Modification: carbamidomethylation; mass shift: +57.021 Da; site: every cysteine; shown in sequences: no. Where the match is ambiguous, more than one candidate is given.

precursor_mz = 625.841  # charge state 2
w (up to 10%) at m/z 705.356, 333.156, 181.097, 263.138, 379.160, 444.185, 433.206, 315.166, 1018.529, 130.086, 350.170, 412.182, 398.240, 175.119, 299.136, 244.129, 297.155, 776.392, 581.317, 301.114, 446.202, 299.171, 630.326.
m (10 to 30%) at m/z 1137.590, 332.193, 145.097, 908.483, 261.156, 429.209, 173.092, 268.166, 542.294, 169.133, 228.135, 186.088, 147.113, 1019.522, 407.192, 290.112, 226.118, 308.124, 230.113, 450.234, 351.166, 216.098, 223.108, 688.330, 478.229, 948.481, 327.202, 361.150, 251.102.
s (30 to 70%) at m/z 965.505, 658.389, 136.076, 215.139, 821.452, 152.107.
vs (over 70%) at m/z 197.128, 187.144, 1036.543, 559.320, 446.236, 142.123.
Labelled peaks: y1 +K (147.113) | y2 +N (261.156) | y3 +A (332.193) | y4 +N (446.236) | y5 +L (559.320) | y6 +V (658.389) | y7 +Y (821.452) | y8 +S (908.483) | y9 +G (965.505) | y10 +A (1036.543) | y11 +T (1137.590) | b2 +LT (215.139) | y1-NH3 (130.086) | y2-NH3 (244.129) | y3-NH3 (315.166) | y4-NH3 (429.209) | y5-NH3 (542.294) | y9-NH3 (948.481) | y10-H2O (1018.529) | y10-NH3 (1019.522) | b2-H2O (197.128) | b3-H2O (268.166) | a2 (187.144) | internal TA-CO (145.097) | internal TA (173.092) | internal NA (186.088) | internal AGS (216.098) | internal SY-CO (223.108) | internal LN (228.135) | internal TAG (230.113) | internal SY (251.102) | internal YV (263.138) | internal GSY-H2O (290.112) | internal LNA (299.171) | internal GSY (308.124) | internal VLN (327.202) | internal SYV (350.170) | internal AGSY (379.160) | internal VLNA (398.240) | internal GSYV (407.192) | imm Y (136.076)
Best match: LTAGSYVLNANK
Match probability: 0.99
Mods: none | Elemental formula: C55H91N15O18 | From protein: Elongation factor G, chloroplastic (KK1_001602, A0A151SKP1) | Position in protein: 418-429 | Measured neutral mass: 1249.667 Da

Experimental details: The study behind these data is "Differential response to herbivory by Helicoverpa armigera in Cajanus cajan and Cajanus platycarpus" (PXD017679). Taxon: Cajanus cajan. Sample conditions: material: leaf. Proteins were cut into peptides with trypsin. Data acquired on Q Exactive HF.